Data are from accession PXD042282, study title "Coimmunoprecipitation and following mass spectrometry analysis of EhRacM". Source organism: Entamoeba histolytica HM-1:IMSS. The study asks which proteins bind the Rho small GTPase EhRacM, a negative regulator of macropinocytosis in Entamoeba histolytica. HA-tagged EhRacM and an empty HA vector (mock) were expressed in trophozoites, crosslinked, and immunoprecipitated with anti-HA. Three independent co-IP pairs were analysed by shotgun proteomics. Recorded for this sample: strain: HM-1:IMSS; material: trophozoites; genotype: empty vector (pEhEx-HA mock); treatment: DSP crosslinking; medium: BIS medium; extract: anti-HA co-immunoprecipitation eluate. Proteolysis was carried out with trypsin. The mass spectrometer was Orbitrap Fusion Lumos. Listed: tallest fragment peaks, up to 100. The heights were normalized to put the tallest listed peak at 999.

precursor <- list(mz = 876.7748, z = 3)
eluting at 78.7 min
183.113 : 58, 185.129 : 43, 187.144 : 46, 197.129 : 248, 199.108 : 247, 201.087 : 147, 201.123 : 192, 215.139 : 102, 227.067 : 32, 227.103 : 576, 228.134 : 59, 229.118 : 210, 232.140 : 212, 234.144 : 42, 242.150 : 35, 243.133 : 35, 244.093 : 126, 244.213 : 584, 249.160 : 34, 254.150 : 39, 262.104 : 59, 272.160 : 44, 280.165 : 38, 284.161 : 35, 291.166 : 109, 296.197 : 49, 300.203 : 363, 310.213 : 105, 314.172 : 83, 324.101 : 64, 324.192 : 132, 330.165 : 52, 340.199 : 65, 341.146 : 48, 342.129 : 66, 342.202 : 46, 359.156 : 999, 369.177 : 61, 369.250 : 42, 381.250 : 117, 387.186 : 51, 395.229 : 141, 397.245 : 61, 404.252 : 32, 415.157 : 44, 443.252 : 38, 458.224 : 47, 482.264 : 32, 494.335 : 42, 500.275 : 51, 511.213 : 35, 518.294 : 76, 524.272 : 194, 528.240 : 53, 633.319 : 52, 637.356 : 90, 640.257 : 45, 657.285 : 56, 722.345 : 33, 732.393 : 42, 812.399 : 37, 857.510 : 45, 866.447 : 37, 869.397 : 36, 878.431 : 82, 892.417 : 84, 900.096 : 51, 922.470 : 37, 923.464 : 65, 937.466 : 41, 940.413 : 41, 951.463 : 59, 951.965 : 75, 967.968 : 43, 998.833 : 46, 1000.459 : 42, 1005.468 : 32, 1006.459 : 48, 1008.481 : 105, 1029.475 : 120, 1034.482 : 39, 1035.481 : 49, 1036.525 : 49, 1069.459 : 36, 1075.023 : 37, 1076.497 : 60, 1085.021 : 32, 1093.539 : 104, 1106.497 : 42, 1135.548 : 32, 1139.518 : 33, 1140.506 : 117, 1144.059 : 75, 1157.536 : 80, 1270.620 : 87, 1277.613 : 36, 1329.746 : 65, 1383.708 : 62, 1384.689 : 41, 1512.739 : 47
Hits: {"LDITGLNFNQELIQHC[Carbamidomethyl]VDNLGSK": 0.99}
Modifications: carbamidomethylation on C16
Formula: C113H182N32O38S
Theoretical neutral mass: 2627.3014 Da
Mass error: +0.5 ppm
Taxon: Entamoeba histolytica
Residues the ladder does not order: L1-D2, F8-Q10, S22-K23
Peak labels: [(234.144, "y2"), (291.166, "y3"), (404.252, "y4"), (518.294, "y5"), (633.319, "y6"), (732.393, "y7"), (892.417, "y8"), (1029.475, "y9"), (1157.536, "y10"), (1270.620, "y11"), (1383.708, "y12"), (1512.739, "y13"), (951.463, "y16^2"), (1008.481, "y17^2"), (1093.539, "y19^2"), (1144.059, "y20^2"), (229.118, "b2"), (342.202, "b3"), (443.252, "b4"), (500.275, "b5"), (1139.518, "y10-H2O"), (1140.506, "y10-NH3"), (812.399, "y14-NH3^2"), (1085.021, "y19-NH3^2"), (1135.548, "y20-NH3^2"), (324.192, "b3-H2O"), (482.264, "b5-H2O"), (201.123, "a2"), (254.150, "int. ITG-H2O"), (272.160, "int. ITG"), (330.165, "int. DIT"), (387.186, "int. DITG"), (951.965, "y16^2 iso1")]